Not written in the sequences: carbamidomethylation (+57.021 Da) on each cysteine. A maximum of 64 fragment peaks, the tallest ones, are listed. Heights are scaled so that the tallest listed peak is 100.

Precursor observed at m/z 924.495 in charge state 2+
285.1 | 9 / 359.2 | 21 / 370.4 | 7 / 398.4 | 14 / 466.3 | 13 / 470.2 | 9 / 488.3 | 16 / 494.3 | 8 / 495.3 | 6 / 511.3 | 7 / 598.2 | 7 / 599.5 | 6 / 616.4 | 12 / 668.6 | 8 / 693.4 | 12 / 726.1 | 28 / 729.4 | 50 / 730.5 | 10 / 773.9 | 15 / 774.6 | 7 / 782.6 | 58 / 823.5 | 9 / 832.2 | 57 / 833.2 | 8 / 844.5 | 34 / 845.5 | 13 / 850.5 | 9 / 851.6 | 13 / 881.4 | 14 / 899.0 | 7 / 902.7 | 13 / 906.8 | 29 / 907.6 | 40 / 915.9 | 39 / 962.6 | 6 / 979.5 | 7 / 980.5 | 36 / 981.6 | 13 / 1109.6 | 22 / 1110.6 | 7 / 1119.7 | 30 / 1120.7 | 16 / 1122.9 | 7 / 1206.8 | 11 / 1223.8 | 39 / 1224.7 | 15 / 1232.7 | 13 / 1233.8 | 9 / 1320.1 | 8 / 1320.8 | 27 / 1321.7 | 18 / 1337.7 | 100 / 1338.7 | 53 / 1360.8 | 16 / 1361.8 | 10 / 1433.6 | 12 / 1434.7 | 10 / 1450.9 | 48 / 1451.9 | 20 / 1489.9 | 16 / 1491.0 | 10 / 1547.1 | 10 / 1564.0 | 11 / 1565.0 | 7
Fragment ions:
- 359.2: y3
- 488.3: y4
- 616.4: y5
- 729.4: y6
- 844.5: y7
- 980.5: y8
- 1109.6: y9
- 1223.8: y10
- 1337.7: y11
- 1450.9: y12
- 726.1: y12++
- 1564.0: y13
- 782.6: y13++
- 832.2: y14++
- 285.1: b3
- 398.4: b4
- 511.3: b5
- 1119.7: b10
- 1232.7: b11
- 1360.8: b12
- 1489.9: b13
- 470.2: y4-H2O
- 598.2: y5-H2O
- 962.6: y8-H2O
- 1320.8: y11-NH3
- 494.3: b5-NH3
- 850.5: b8-H2O
- 851.6: b8-NH3
- 370.4: a4
- 915.9: p-H2O++
- 730.5: y6 iso1
- 845.5: y7 iso1
- 981.6: y8 iso1
- 1110.6: y9 iso1
- 1120.7: b10 iso1
- 1224.7: y10 iso1
- 1233.8: b11 iso1
- 1321.7: y11-NH3 iso1
- 1338.7: y11 iso1
- 1361.8: b12 iso1
- 1451.9: y12 iso1
- 1491.0: b13 iso1
- 1565.0: y13 iso1
Leading candidate: GQVLINNEK(+8.01)DLQEGFK(+8.01)
How sure: 99%
Other candidates: n/a
Mods: a heavy SILAC label on K9 and a heavy SILAC label on K16
Molecular formula: C68[13C]12H130N18[15N]4O27
Monoisotopic mass: 1846.9760 Da
Cleavages seen: 12 of 15
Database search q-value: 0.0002
Observed mass: 1846.975 Da

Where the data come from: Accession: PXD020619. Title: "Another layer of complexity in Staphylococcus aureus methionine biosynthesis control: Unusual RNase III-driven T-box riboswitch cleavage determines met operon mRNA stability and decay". Species: Staphylococcus aureus subsp. aureus str. Newman. Cleavage enzyme: trypsin. MS2 resolution: low (0.5 m/z tolerance).